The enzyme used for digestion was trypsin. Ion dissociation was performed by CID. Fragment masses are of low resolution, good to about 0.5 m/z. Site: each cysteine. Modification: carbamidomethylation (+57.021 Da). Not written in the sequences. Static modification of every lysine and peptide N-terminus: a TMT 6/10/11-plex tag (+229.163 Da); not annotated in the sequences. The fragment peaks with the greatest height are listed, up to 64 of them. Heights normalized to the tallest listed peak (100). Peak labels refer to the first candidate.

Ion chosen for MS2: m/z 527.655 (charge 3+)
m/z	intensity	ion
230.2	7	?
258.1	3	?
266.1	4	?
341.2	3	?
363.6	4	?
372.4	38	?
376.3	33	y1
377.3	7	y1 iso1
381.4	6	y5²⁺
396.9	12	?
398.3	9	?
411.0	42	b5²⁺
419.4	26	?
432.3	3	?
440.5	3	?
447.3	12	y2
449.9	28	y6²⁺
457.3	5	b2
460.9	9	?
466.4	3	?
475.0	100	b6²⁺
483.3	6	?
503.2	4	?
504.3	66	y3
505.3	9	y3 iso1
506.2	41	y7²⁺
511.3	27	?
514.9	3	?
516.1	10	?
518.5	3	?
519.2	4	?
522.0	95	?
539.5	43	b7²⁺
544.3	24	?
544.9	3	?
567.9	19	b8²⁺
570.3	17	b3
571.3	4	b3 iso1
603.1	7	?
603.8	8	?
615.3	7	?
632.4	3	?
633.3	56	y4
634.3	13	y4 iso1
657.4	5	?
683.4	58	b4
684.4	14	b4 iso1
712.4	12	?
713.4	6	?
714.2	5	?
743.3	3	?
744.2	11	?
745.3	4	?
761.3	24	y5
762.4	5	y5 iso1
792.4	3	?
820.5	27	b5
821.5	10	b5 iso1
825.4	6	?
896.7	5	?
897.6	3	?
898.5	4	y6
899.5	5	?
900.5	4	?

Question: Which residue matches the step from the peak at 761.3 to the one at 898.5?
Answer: Spacing 137.2 -> histidine (H), residue mass 137.1.

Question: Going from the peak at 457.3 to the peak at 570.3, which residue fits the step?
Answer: The distance between the peaks is 113.0, which fits the residue mass of leucine or isoleucine (L/I), 113.1.

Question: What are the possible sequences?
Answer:
1. NLLLHQEGAK (prob. 99%)

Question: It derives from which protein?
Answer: Catenin beta-1 (CTNNB1, P35222), residues 261 to 270.